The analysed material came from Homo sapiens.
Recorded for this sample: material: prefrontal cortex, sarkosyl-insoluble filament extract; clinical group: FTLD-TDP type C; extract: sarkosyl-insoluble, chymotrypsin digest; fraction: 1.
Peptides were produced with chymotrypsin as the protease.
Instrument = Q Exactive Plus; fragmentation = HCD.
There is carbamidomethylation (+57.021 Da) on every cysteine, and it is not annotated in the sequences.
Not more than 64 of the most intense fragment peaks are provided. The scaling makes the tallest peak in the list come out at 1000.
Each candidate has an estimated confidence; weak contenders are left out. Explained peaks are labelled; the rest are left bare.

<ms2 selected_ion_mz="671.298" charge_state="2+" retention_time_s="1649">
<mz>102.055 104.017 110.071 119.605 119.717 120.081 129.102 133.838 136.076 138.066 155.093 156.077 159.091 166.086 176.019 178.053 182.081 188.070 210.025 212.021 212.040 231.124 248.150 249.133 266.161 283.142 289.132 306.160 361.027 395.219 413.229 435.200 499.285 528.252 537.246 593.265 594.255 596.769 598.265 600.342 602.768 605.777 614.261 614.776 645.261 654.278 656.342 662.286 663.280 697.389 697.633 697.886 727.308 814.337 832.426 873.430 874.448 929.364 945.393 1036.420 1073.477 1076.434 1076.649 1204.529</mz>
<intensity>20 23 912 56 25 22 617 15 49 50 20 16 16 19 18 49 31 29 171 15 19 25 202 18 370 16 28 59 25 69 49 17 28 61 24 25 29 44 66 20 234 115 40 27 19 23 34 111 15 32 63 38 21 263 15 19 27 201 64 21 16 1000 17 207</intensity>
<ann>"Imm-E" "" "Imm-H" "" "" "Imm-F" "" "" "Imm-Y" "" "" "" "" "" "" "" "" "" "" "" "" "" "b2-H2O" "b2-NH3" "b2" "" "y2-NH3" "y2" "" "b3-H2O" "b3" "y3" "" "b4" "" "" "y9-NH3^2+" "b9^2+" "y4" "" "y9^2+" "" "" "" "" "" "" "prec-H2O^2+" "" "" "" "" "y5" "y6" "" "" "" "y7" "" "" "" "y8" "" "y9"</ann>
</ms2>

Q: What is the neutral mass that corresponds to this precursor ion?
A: 1340.581 Da. Working: subtract the proton mass 1.00728 from the m/z, then multiply by 2.

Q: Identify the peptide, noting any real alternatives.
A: HKFDSEYERM
Assignment confidence: 99%

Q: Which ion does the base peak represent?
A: The m/z 1076.434 peak is y8, meaning the last 8 residues (FDSEYERM), charge 1+.

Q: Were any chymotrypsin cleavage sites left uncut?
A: 2: after F3 and Y7.

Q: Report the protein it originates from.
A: Matrin-3 (MATR3, P43243), residues 244 to 253.